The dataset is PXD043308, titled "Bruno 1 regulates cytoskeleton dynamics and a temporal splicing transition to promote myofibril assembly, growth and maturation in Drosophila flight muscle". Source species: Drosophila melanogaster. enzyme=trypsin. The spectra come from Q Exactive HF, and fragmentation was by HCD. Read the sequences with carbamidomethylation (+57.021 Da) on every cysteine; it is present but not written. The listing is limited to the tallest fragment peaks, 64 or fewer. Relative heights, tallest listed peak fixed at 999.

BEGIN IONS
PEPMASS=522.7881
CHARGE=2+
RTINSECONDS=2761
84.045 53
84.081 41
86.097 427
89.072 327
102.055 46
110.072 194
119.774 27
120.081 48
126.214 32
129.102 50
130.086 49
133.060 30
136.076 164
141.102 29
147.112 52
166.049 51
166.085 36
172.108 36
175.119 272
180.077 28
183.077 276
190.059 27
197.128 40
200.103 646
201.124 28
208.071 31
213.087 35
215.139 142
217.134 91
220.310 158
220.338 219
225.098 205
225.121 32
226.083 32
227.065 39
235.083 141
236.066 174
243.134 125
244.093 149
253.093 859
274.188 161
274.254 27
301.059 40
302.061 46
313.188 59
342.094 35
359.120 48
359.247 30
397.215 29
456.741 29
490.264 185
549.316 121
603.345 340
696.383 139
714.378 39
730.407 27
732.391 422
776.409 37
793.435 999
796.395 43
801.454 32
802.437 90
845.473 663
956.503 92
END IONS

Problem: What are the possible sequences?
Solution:
1. QALESELVR (85%)
2. AQLESELVR (10%)

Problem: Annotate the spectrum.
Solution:
175.12 → y1
274.19 → y2
603.35 → y5
732.39 → y6
845.47 → y7
200.10 → b2
313.19 → b3
714.38 → y6-18
183.08 → b2-17
172.11 → a2
84.05 → E-18 immonium
86.10 → L/I immonium
102.06 → E immonium

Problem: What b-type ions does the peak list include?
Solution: b2 and b3.